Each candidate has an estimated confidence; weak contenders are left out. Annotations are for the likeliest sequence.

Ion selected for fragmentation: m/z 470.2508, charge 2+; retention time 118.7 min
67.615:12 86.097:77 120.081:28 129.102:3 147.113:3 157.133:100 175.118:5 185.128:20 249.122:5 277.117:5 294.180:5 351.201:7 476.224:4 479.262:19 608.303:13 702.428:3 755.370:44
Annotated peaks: 147.113 y1, 294.180 y2, 351.201 y3, 479.262 y5, 608.303 y6, 755.370 y7, 185.128 b2, 129.102 y1-H2O, 157.133 a2, 249.122 internal FE-CO, 277.117 internal FE, 86.097 L/I immonium, 120.081 F immonium
Proposed peptide: AIFEGAGFK
Posterior probability: 0.99
Modifications: none | Molecular formula: C45H66N10O12 | Theoretical neutral mass: 938.4862 Da | Explained intensity: 93% | Backbone bonds with an ion: 6 of 8 | From protein: Aminotransferase (amaC, Q88GX7) | Protein's organism: Pseudomonas putida | Order not shown by the fragments: A1-I2, G5-A6

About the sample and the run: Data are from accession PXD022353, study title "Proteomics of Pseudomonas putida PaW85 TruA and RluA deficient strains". In terms of species, the sample is from Pseudomonas putida KT2440. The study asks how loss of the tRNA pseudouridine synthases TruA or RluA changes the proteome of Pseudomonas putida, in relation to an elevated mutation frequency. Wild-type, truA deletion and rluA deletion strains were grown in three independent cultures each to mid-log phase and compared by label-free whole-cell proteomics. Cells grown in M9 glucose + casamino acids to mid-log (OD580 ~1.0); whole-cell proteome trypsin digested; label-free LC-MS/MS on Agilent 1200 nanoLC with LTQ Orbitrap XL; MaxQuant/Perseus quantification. Sample details: strain: PaW85 (KT2440 isogenic); material: whole cells; genotype: wild type; medium: M9 glucose + casamino acids; time: mid-log phase. Protease: trypsin. Instrument used: LTQ Orbitrap XL.